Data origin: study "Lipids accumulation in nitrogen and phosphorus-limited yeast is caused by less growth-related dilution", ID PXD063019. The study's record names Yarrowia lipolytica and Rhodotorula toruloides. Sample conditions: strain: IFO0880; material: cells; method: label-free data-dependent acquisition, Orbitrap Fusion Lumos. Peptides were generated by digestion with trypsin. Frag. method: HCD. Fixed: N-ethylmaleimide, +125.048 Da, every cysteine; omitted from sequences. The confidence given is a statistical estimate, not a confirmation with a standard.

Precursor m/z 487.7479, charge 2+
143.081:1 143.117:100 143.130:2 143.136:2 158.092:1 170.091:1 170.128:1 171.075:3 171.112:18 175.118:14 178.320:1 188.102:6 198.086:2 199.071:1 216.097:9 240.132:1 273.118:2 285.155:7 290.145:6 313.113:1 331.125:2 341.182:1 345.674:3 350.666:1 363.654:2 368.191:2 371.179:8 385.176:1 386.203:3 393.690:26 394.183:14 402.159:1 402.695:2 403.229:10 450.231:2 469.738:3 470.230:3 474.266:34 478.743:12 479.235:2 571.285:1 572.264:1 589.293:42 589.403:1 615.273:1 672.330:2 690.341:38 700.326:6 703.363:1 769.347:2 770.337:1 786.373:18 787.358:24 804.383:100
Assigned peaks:
* 175.118 = y1
* 290.145 = y2
* 403.229 = y3
* 474.266 = y4
* 589.293 = y5
* 690.341 = y6
* 345.674 = y6 2+
* 804.383 = y7
* 402.695 = y7 2+
* 171.112 = b2
* 285.155 = b3
* 386.203 = b4
* 572.264 = b6
* 158.092 = y1-NH3
* 273.118 = y2-NH3
* 571.285 = y5-H2O
* 672.330 = y6-H2O
* 786.373 = y7-H2O
* 787.358 = y7-NH3
* 393.690 = y7-H2O 2+
* 394.183 = y7-NH3 2+
* 450.231 = y8-H2O 2+
* 368.191 = b4-H2O
* 143.117 = a2
* 478.743 = prec-H2O 2+
* 479.235 = prec-NH3 2+
* 188.102 = internal-NT-CO
* 198.086 = internal-NT-H2O
* 216.097 = internal-NT
* 313.113 = internal-NTD-H2O
* 331.125 = internal-NTD
* 402.159 = internal-NTDA
Top candidate: GINTDALDR, high
Modifications: none | Formula: C39H67N13O16 | Calculated monoisotopic mass: 973.4829 Da | Precursor mass error: -1.7 ppm | Matched intensity: 92% | Bond coverage: 7 of 8 | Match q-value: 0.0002 | Observed mass: 973.481 Da | Stretches of unproven order: G1-I2